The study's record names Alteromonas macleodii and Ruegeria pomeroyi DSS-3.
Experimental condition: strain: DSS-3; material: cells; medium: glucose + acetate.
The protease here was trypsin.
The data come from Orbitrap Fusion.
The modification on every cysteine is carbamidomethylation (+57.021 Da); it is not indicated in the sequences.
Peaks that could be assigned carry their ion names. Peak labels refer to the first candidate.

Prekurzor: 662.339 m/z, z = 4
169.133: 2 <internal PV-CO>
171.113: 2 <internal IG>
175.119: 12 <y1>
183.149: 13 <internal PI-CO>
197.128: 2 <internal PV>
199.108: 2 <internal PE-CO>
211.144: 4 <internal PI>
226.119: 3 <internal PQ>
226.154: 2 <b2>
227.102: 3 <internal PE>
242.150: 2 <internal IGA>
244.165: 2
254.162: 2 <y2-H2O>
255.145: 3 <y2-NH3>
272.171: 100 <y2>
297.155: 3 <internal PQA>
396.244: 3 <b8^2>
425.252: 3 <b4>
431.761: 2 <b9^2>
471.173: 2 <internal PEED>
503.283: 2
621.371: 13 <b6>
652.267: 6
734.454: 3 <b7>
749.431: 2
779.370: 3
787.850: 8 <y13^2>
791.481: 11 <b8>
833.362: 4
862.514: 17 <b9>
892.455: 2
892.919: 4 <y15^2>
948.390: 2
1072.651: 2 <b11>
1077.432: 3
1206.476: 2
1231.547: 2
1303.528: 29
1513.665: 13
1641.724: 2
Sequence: KPQAPVIGAPIPEEDMEMLGRDPR (probable)
Mods: none | Elemental formula: C114H188N32O36S2 | Explained intensity: 75% | Backbone bonds with an ion: 9 of 23 | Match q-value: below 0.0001 | Protein match: Phospholipid/glycerol acyltransferase domain-containing protein (SPO0716, Q5LVI5) | Location: 257-280 | Protein's organism: Ruegeria pomeroyi | Neutral mass: 2645.327 Da